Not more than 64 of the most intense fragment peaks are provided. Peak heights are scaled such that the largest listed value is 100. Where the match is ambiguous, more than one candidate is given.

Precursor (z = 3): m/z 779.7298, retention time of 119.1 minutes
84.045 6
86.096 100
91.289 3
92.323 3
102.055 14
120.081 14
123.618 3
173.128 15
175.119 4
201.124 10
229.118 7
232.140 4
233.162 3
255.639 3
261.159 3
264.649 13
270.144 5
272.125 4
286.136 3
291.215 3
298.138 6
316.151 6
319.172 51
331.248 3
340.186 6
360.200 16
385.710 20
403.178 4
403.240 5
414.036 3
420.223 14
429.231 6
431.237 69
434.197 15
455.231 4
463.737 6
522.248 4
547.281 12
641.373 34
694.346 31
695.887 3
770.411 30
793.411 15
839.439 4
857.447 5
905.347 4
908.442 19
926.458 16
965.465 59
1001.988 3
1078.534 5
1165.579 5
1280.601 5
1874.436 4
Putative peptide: (itraq4)-SQAPLESSLDSLGDVFLDSGR (prob. 99%)
Mods: an iTRAQ 4-plex tag on the N-terminus
Elemental formula: C97[13C]3H161N26[15N]O37
Bonds covered: 17 of 20
Observed mass: 2336.168 Da
Order not fixed by the main ion series: P4-L5, S8-L9, S19-G20
Identified fragments: 84.045: E-H2O immonium, 86.096: L/I immonium, 102.055: E immonium, 120.081: F immonium, 173.128: int SL-CO, 175.119: y1+, 201.124: int SL, 229.118: int LD, 232.140: b1+, 233.162: int FL-CO, 261.159: int FL, 272.125: int GDV, 286.136: int LGD, 298.138: int SLD-H2O, 316.151: int SLD, 319.172: y3+, 340.186: int PLE, 360.200: b2+, 403.178: int SSLD, 403.240: a3+, 429.231: int LDSL, 431.237: b3+, 434.197: y4+, 547.281: y5+, 641.373: b5+, 694.346: y6+, 770.411: b6+, 793.411: y7+, 839.439: b7-H2O+, 857.447: b7+, 908.442: y8+, 926.458: b8-H2O+, 965.465: y9+, 1078.534: y10+, 1165.579: y11+, 1280.601: y12+

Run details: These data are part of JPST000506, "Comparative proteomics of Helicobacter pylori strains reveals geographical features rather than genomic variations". Conditions of this sample: organism: Helicobacter pylori. Digestion enzyme: trypsin.